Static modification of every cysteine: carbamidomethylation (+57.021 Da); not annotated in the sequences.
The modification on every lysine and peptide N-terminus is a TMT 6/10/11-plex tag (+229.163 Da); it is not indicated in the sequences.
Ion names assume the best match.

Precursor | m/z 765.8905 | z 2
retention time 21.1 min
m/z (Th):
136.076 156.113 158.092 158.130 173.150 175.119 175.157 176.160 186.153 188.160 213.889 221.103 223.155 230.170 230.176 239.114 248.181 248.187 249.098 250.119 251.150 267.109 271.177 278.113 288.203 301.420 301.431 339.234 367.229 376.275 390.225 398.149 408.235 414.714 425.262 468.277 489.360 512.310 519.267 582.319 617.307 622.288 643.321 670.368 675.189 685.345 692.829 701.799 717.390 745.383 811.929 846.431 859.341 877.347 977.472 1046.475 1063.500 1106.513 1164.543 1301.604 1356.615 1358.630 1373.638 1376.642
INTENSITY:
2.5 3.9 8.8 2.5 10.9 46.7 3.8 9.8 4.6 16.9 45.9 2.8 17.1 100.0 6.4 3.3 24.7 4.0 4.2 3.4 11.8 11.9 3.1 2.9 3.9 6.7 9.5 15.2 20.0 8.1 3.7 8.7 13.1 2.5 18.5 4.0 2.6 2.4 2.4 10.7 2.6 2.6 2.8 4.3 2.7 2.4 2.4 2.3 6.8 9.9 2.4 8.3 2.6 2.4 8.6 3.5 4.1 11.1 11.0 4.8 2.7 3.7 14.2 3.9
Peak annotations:
mz,ion
175.119,y1 +R
288.203,y2 +I
425.262,y3 +H
685.345,y5 +ME
1063.500,y8 +NYT
1164.543,y9 +T
367.229,b1 +H
468.277,b2 +T
582.319,b3 +N
745.383,b4 +Y
846.431,b5 +T
977.472,b6 +M
1106.513,b7 +E
622.288,b8^2 +H
158.092,y1-NH3
271.177,y2-NH3
408.235,y3-NH3
1046.475,y8-NH3
414.714,b5-H2O^2
339.234,a1
717.390,a4
398.149,MEH internal
136.076,immonium Y
230.170,whole tag
Leading candidate: HTNYTMEHIR
ID confidence: tentative
Close rivals: HTNYTMEHLR [tentative]

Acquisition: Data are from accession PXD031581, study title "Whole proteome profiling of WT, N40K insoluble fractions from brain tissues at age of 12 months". The analysed material came from Mus musculus. Recorded for this sample: run type: fraction series; material: hippocampus; time: 12 months of age; extract: RIPA-insoluble fraction (8 M urea, 2% SDS); tmt mix: wild type and N40K transgenic; fraction: 36. Protein cleavage by trypsin. Mass spectrometer: Q Exactive HF. Fragmentation method: HCD.